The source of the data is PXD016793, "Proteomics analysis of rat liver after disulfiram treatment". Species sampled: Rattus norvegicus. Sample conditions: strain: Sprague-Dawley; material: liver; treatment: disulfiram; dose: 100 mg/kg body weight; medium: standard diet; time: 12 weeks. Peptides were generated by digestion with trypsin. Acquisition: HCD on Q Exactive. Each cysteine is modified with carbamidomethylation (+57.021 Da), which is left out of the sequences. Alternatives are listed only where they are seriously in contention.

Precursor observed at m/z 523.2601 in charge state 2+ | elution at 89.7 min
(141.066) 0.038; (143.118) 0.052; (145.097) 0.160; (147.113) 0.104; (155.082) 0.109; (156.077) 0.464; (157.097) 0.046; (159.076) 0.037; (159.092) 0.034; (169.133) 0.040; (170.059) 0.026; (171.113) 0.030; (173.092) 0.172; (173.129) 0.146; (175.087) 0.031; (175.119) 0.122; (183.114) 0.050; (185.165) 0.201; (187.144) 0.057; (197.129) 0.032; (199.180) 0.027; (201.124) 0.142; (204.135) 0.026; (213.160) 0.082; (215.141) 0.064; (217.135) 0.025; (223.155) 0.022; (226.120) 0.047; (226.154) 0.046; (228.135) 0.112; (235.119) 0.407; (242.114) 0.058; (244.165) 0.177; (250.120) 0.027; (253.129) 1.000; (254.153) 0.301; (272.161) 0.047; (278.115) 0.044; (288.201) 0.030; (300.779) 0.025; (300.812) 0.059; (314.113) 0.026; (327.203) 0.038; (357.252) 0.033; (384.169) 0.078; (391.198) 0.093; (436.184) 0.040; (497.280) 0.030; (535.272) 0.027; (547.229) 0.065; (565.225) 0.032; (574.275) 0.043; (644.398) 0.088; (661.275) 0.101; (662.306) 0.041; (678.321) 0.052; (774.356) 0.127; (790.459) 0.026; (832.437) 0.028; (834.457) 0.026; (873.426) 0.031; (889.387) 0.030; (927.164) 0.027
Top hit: ATVLNYMPH 99%
Error: -0.6 ppm; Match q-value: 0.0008; Precursor neutral mass: 1044.506 Da; Residues the ladder does not order: A1-T2
Fragment annotation: 156.077 [y1]; 253.129 [y2]; 384.169 [y3]; 547.229 [y4]; 661.275 [y5]; 774.356 [y6]; 873.426 [y7]; 173.092 [b2]; 272.161 [b3]; 235.119 [y2-H2O]; 155.082 [b2-H2O]; 254.153 [b3-H2O]; 145.097 [a2]; 244.165 [a3]; 173.129 [TV-CO internal]; 183.114 [TV-H2O internal]; 185.165 [VL-CO internal]; 201.124 [TV internal]; 213.160 [VL internal]; 228.135 [LN internal]; 250.120 [NY-CO internal]; 278.115 [NY internal]; 327.203 [VLN internal]; 391.198 [LNY internal]